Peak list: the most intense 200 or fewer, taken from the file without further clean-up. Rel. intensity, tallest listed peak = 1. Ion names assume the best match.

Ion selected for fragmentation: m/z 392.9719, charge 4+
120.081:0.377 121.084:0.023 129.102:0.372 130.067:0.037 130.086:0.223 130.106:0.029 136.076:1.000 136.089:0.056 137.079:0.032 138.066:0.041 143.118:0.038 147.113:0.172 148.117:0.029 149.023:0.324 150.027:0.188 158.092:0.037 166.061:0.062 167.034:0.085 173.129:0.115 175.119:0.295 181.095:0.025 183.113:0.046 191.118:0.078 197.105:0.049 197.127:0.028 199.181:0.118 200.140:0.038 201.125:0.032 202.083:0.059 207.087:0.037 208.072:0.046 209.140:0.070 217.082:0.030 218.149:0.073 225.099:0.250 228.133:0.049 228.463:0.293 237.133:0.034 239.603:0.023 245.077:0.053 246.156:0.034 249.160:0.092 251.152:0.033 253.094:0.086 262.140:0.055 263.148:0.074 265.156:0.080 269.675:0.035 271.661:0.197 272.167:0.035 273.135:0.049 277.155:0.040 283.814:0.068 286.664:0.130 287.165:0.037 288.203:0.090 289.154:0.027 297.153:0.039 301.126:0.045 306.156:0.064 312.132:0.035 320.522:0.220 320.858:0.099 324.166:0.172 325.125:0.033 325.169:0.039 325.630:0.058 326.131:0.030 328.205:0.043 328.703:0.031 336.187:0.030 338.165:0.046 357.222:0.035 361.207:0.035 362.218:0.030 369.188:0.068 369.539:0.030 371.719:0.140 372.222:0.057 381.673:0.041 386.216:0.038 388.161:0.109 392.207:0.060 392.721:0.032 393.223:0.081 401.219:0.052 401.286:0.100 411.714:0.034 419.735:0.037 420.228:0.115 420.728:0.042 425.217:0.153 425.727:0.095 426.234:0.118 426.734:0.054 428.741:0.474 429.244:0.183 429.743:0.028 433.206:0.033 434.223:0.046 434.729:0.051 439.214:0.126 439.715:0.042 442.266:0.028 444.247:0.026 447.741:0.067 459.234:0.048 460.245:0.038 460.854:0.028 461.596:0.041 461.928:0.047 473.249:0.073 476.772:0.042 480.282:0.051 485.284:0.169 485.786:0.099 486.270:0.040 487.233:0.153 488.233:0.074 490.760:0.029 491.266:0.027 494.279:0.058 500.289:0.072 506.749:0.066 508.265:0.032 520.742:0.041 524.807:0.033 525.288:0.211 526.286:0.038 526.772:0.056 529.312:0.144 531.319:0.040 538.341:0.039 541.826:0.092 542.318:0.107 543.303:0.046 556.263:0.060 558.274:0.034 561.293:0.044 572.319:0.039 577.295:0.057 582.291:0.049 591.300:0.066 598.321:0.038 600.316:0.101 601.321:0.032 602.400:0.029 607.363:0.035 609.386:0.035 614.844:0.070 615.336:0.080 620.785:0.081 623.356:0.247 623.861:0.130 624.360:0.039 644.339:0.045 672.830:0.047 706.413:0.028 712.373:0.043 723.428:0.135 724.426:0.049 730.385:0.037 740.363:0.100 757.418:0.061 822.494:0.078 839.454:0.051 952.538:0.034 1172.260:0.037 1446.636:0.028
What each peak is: 136.076 [imm. Y], 137.079 [imm. Y 13C], 158.092 [y1-NH3], 175.119 [y1], 263.148 [y4-NH3^2], 271.661 [y4^2], 306.156 [b3-H2O], 324.166 [b3], 325.169 [b3 13C], 328.205 [y5^2], 371.719 [y6^2], 372.222 [y6^2 13C], 388.161 [int. SHY], 419.735 [y7-H2O^2], 420.228 [y7-NH3^2], 420.728 [y7-NH3^2 13C], 428.741 [y7^2], 429.244 [y7^2 13C], 429.743 [y7^2 13C2], 459.234 [a4], 461.596 [y11^3], 461.928 [y11^3 13C], 476.772 [y8-NH3^2], 485.284 [y8^2], 485.786 [y8^2 13C], 487.233 [b4], 488.233 [b4 13C], 525.288 [y4-NH3], 526.286 [y4-NH3 13C], 541.826 [y9^2], 542.318 [y4], 572.319 [a5], 600.316 [b5], 601.321 [b5 13C], 614.844 [y10-NH3^2], 623.356 [y10^2], 623.861 [y10^2 13C], 624.360 [y10^2 13C2], 839.454 [y7-NH3], 952.538 [y8-NH3]
ID: VSHYIINSLPNRR
Estimated probability: 99%
Chemical formula: C69H113N23O19
Calculated monoisotopic mass: 1567.8583 Da
Intensity explained: 36%
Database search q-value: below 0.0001
Neutral mass: 1567.858 Da
Probable second peptide in the scan: AFHVNAHLIR [z=3] - 288.203 [y2], 401.286 [y3], 609.386 [y5], 723.428 [y6], 822.494 [y7]

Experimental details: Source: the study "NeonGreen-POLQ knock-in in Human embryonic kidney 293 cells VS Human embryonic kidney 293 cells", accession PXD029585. The sample is from Homo sapiens. Conditions of this sample: strain: HEK-293T; material: nuclear extract; extract: mNeonGreen-Trap immunoprecipitation. The peptides result from digestion with trypsin. The peptide ions were fragmented by HCD; the mass spectrometer was Orbitrap Exploris 480.